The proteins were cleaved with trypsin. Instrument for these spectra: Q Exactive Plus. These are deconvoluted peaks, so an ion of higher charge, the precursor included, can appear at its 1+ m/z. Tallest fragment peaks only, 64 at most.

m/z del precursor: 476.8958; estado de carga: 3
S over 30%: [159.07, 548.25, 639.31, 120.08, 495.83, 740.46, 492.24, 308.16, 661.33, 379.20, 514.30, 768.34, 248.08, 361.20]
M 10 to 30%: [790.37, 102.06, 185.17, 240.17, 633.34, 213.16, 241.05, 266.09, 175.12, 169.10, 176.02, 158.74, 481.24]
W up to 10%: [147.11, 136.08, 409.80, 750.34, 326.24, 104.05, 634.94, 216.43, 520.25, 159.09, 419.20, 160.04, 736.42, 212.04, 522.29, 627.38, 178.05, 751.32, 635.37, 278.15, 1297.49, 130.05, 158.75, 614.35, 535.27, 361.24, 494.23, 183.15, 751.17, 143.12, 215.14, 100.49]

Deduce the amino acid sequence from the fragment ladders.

Since the precursor at m/z 476.8958 has charge 3+, its neutral mass is 1427.666 Da.

y series read C-terminus first; origin at water plus a proton (19.018):
y1 175.12: +156.10 = R
y2 361.20: +186.08 = W
y3 492.24: +131.04 = M
y4 639.31: +147.07 = F
y5 768.34: +129.03 = E
Going from the last y ion to the whole peptide (MH+): 660.33 = residues not identified by this step

b series | from N-terminus | start H+ (1.007):
b? 419.20: +418.19 = residues not identified by this step
b? 548.25: +129.05 = E
b? 661.33: +113.08 = L/I
b? 790.37: +129.04 = E

Combined: <gap 418.19>ELEFMWR. These steps give only the mass of each gap. L = Leu or Ile.

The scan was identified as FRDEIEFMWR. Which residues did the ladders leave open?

418.19: FRD, 418.196 by calculation
Peptide mass: 1427.666 Da (calculated).

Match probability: 99%
Annotated peaks: b4 at 548.25 | y4 at 639.31 | imm. F at 120.08 | y3 at 492.24 | b5 at 661.33 | y5 at 768.34 | y2 at 361.20 | b6 at 790.37 | imm. E at 102.06 | a5 at 633.34 | y1 at 175.12 | y5-H2O at 750.34 | imm. M at 104.05 | a4 at 520.25 | imm. W at 159.09 | b3 at 419.20 | y5-NH3 at 751.32